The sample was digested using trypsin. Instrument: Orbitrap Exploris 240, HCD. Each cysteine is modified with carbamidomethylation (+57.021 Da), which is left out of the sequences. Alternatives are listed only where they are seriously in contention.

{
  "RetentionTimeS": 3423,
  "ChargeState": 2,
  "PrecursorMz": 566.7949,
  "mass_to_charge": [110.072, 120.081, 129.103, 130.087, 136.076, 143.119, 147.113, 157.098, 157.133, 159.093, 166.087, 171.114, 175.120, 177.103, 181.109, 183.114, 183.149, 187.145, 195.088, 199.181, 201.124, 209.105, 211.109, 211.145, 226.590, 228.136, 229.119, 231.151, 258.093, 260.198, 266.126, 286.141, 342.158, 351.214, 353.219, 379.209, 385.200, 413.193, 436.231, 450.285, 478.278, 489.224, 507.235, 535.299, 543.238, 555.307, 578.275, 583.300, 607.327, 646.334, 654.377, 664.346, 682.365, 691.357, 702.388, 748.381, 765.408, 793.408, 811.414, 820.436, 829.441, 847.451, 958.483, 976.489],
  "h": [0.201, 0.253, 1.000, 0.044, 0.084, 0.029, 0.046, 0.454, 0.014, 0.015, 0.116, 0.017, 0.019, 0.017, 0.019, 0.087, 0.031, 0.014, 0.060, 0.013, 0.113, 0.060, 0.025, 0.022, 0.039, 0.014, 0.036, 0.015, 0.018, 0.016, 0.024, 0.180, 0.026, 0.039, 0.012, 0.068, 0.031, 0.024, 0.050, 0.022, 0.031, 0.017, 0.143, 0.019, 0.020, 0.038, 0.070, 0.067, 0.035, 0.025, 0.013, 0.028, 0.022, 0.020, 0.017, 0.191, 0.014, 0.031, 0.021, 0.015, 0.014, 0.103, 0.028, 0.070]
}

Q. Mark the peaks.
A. 166.087 [y1 +F], 507.235 [y4 +HGF], 578.275 [y5 +A], 691.357 [y6 +L], 748.381 [y7 +G], 847.451 [y8 +V], 976.489 [y9 +E], 157.098 [b2 +GV], 286.141 [b3 +E], 820.436 [b9], 489.224 [y4-H2O], 958.483 [y9-H2O], 129.103 [a2], 143.119 [int. GL-CO], 171.114 [int. GL], 181.109 [int. AH-CO], 195.088 [int. HG], 201.124 [int. VE-CO], 209.105 [int. AH], 211.109 [int. VE-H2O], 229.119 [int. VE], 266.126 [int. AHG], 342.158 [int. HGF], 379.209 [int. GLAH], 413.193 [int. AHGF], 110.072 [imm(H)], 120.081 [imm(F)]

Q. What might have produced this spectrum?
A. GVEVGLAHGFF (confidence 99%)

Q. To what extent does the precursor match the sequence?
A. The error is +3.5 ppm, given a calculated m/z of 566.7929.

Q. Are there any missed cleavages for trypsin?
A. Zero.